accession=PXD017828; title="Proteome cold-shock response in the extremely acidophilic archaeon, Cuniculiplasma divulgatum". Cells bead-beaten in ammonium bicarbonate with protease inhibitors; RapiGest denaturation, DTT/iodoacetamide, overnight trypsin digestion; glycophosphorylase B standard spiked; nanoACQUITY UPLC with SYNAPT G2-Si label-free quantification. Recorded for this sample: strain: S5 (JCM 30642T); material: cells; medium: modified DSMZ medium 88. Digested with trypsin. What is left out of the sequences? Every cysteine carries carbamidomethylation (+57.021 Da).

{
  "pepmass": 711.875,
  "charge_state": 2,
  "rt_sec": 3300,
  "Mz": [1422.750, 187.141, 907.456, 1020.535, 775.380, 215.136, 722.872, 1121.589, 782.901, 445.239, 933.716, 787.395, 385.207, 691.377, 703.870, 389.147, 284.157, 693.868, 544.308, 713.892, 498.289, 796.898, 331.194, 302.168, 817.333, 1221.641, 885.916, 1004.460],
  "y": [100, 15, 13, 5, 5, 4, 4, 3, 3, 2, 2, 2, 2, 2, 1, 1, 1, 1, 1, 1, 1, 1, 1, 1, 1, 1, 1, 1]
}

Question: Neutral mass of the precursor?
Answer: Multiplying (m/z − 1.00728) by 2 gives a neutral mass of 1421.735 Da.

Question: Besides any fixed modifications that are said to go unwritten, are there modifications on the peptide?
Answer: None.

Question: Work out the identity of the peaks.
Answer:
* 331.194 = y3 +SPK
* 445.239 = y4 +N
* 544.308 = y5 +V
* 691.377 = y6 +F
* 907.456 = y8 +DT
* 1020.535 = y9 +L
* 1121.589 = y10 +T
* 215.136 = b2 +TI
* 302.168 = b3 +S
* 284.157 = b3-H2O
* 385.207 = b4-H2O
* 498.289 = b5-H2O
* 187.141 = a2
* 1422.750 = prec

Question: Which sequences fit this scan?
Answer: TISTLDTFVNSPK (99%)

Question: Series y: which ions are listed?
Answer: y3, y4, y5, y6, y8, y9 and y10.

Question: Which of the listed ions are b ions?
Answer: b2 and b3.

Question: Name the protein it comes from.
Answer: DNA polymerase sliding clamp (pcn, A0A1N5T2P0), residues 105 to 117.

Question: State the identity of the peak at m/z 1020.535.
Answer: At m/z 1020.535: y9, corresponding to the last 9 residues (LDTFVNSPK), charge 1+.